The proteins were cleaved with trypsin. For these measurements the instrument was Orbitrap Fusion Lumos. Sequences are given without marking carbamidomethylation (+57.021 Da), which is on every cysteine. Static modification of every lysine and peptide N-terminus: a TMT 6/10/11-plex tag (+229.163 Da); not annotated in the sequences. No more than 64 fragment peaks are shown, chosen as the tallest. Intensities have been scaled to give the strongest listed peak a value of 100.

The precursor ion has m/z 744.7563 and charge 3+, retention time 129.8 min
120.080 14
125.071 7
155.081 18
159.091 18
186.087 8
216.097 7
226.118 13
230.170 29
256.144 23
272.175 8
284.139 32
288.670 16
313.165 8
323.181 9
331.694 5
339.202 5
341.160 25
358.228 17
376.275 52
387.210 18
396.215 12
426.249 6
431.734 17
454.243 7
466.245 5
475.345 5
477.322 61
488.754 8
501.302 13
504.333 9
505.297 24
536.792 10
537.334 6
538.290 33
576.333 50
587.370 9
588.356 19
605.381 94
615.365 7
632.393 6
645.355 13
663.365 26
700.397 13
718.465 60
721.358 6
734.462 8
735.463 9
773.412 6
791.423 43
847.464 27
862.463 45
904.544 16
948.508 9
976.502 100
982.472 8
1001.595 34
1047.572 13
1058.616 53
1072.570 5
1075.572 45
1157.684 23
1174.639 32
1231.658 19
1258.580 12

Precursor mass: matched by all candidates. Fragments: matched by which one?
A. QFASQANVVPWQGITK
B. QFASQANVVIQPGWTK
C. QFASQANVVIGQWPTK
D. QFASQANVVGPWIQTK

Option D. Matching b and y ions: 13 for A, 13 for B, 13 for C and 19 for D.

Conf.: secure
Peak assignments: y1 (376.275), y2 (477.322), y3 (605.381), y4 (718.465), y5 (904.544), y6 (1001.595), y6^2+ (501.302), y7 (1058.616), y8 (1157.684), b1 (358.228), b2 (505.297), b3 (576.333), b4 (663.365), b5 (791.423), b6 (862.463), b7 (976.502), b8 (1075.572), b9 (1174.639), b10 (1231.658), y3-H2O (587.370), y3-NH3 (588.356), b4-H2O (645.355), b5-H2O (773.412), a7 (948.508), a8 (1047.572), internal GP (155.081), internal AN (186.087), internal SQ (216.097), internal PW-CO (256.144), internal PW (284.139), internal GPW (341.160), internal GPWI (454.243), immonium F (120.080), immonium W (159.091), intact tag (230.170)